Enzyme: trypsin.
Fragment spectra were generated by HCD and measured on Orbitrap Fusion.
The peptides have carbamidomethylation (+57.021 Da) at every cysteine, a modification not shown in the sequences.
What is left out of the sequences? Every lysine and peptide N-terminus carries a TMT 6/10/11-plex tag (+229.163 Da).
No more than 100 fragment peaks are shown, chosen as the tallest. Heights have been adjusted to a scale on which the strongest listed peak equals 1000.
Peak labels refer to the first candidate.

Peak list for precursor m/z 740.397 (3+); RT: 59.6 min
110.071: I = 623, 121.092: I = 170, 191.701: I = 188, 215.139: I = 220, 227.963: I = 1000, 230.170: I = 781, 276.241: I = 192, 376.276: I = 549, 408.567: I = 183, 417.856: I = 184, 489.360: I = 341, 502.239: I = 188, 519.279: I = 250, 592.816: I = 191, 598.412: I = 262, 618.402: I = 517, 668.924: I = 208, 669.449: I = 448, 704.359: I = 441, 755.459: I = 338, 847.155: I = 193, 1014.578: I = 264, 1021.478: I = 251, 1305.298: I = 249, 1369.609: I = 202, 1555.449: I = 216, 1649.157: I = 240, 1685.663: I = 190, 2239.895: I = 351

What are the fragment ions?
376.276 y1 +K; 489.360 y2 +L; 618.402 y3 +E; 755.459 y4 +H; 1014.578 y7 +SAT; 519.279 b3 +MAS; 704.359 b5 +AN; 1021.478 b8 +SET; 110.071 Imm-H; 230.170 whole tag

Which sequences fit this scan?
MASANSETLASATHELK
ID confidence: 99%

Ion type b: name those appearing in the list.
b3, b5 and b8.

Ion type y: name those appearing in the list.
y1, y2, y3, y4 and y7.

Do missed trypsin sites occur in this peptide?
Count: 0.

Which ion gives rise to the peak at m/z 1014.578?
The ion y7 accounts for m/z 1014.578: the last 7 residues (SATHELK), charge 1+.